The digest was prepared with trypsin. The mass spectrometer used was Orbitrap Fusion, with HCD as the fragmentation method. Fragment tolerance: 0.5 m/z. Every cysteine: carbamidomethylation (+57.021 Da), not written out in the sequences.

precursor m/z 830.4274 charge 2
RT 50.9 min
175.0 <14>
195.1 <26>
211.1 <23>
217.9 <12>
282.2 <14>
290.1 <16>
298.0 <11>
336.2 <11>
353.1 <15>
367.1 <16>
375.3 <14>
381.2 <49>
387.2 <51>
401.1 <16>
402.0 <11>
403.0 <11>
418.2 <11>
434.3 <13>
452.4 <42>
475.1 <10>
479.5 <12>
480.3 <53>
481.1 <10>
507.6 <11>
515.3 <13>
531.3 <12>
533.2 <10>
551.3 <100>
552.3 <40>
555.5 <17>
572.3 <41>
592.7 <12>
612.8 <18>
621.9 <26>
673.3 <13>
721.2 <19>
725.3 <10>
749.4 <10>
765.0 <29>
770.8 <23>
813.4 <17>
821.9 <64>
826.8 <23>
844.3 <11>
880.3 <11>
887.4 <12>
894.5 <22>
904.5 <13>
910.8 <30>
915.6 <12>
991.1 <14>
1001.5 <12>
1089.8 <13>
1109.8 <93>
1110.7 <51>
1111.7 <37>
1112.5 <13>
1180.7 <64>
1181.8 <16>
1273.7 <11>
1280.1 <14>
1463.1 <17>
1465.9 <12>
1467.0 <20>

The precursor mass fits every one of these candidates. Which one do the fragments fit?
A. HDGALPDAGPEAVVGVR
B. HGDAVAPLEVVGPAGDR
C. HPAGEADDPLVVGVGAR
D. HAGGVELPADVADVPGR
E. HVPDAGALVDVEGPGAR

B: HGDAVAPLEVVGPAGDR.

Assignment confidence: 0.99
What each peak is: y1 = 175.0 | b2 = 195.1 | a3 = 282.2 | y2 = 290.1 | b4 = 381.2 | y4-NH3 = 401.1 | y4 = 418.2 | a5 = 452.4 | b5 = 480.3 | y5 = 515.3 | b6-H2O = 533.2 | b6 = 551.3 | b6 isotope = 552.3 | y11++ = 555.5 | y6 = 572.3 | b13++ = 621.9 | prec-H2O++ = 821.9 | y11 = 1109.8 | y11 isotope = 1110.7 | y12 = 1180.7 | y12 isotope = 1181.8 | y15 = 1465.9